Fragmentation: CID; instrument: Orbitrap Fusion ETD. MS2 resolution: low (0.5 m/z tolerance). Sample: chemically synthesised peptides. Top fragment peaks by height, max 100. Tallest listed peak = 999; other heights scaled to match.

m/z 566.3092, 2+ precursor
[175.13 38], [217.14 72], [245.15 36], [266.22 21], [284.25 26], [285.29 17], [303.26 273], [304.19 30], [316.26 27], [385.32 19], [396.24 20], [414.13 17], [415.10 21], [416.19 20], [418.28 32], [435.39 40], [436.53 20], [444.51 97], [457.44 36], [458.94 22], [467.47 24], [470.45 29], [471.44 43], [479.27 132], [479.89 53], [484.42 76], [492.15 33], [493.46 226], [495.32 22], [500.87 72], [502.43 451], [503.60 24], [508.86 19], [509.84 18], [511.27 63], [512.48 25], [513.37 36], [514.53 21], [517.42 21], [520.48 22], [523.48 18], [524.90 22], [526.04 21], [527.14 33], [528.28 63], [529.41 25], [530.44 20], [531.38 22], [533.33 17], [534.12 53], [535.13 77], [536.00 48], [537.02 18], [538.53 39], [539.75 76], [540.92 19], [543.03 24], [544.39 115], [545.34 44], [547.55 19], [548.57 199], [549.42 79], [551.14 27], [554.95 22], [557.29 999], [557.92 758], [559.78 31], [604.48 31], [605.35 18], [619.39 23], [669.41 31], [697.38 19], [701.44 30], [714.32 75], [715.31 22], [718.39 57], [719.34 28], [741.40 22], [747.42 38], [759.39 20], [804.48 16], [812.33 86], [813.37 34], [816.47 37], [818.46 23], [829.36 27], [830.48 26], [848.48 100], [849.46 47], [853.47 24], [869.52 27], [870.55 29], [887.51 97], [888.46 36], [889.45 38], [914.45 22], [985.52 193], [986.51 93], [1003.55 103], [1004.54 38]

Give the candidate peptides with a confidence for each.
MLAFRQTHK, probability 0.99

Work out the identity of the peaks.
  217.14 a2
  245.15 b2
  266.22 y2-H2O
  284.25 y2
  316.26 b3
  385.32 y3
  444.51 y7++
  493.46 b8++
  495.32 y4-H2O
  513.37 y4
  557.29 prec-H2O++
  619.39 b5
  669.41 y5
  747.42 b6
  816.47 y6
  848.48 b7
  849.46 b7 iso1
  869.52 y7-H2O
  887.51 y7
  888.46 y7 iso1
  985.52 b8
  986.51 b8 iso1